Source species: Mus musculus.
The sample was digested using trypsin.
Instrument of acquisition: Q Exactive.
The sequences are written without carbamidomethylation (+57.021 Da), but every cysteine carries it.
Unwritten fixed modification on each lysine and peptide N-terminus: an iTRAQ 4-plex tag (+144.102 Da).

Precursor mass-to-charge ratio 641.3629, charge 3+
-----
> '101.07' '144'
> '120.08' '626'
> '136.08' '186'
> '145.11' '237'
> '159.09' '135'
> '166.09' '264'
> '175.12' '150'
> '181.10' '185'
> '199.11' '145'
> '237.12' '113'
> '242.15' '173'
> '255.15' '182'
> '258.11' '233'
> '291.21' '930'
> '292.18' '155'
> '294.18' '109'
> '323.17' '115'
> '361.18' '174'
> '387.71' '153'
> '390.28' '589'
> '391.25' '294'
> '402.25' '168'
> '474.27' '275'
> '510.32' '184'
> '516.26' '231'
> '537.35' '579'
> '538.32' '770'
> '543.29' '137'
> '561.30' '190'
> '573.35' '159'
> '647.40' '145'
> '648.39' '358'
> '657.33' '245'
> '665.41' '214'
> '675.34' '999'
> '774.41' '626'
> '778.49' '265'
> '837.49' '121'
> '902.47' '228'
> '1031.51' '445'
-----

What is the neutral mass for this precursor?
The calculation (m/z − 1.00728) × 3 returns 1921.067 Da.

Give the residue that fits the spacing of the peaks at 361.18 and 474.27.
Observed 113.09, residue mass 113.08, matched to leucine or isoleucine (L/I).

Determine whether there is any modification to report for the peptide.
Nope.

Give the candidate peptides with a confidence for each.
TDLSNVQELLQFVK
Probability correct: 99%
Next best: n/a

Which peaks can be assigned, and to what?
101.07: immonium Q
120.08: immonium F
145.11: tag ion
242.15: internal-LQ
258.11: internal-QE
291.21: y1
361.18: b2
390.28: y2
474.27: b3
537.35: y3
543.29: b4-H2O
561.30: b4
647.40: y4-H2O
648.39: y4-NH3
657.33: b5-H2O
665.41: y4
675.34: b5
774.41: b6
778.49: y5
902.47: b7
1031.51: b8

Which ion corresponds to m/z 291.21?
The ion y1 accounts for m/z 291.21: the last residue (K), charge 1+.

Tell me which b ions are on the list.
b2, b3, b4, b5, b6, b7 and b8.

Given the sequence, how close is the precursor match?
From the calculated m/z, 641.3661, an error of -5.0 ppm follows.